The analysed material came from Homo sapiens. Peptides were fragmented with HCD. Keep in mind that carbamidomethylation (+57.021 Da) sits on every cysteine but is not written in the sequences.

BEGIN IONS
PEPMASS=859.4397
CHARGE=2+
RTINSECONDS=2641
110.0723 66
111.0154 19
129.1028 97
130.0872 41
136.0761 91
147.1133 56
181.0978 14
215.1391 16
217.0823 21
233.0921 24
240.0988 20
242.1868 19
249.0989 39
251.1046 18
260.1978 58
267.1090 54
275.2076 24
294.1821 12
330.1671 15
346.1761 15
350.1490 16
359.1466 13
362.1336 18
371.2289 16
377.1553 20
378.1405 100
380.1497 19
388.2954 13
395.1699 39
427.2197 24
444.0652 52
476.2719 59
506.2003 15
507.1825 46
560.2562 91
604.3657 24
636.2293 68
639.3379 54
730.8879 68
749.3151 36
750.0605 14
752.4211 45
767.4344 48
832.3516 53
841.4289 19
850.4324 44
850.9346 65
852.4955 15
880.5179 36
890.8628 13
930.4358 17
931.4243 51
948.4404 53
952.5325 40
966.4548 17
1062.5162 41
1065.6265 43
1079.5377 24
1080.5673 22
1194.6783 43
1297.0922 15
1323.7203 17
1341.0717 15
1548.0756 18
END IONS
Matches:
#1 QEHEELTVLYSELK | 0.99
Mods: none; Formula: C76H120N18O27; Theoretical neutral mass: 1716.8570 Da; Error: +4.5 ppm; Cleavages seen: 10 of 13; Taxon: Homo sapiens; Measured neutral mass: 1716.865 Da; Residues the ladder does not order: Q1-E2, T7-V8, S11-E12
Ion assignments:
immonium H 110.0723
y1-H2O 129.1028
y1-NH3 130.0872
immonium Y 136.0761
y1 147.1133
internal-LT 215.1391
internal-SE 217.0823
internal-YS-H2O 233.0921
b2-H2O 240.0988
y2-H2O 242.1868
internal-EH-H2O 249.0989
internal-YS 251.1046
y2 260.1978
internal-EH 267.1090
internal-SEL 330.1671
internal-YSE-H2O 362.1336
y3-H2O 371.2289
b3-H2O 377.1553
b3-NH3 378.1405
internal-YSE 380.1497
b3 395.1699
y4 476.2719
b4-H2O 506.2003
b4-NH3 507.1825
b5-NH3 636.2293
y5 639.3379
y12++ 730.8879
b6-NH3 749.3151
y6 752.4211
precursor-H2O++ 850.4324
precursor-NH3++ 850.9346
b8-H2O 948.4404
y8 952.5325
b8 966.4548
b9-NH3 1062.5162
y9 1065.6265
b9 1079.5377
y10 1194.6783
y11 1323.7203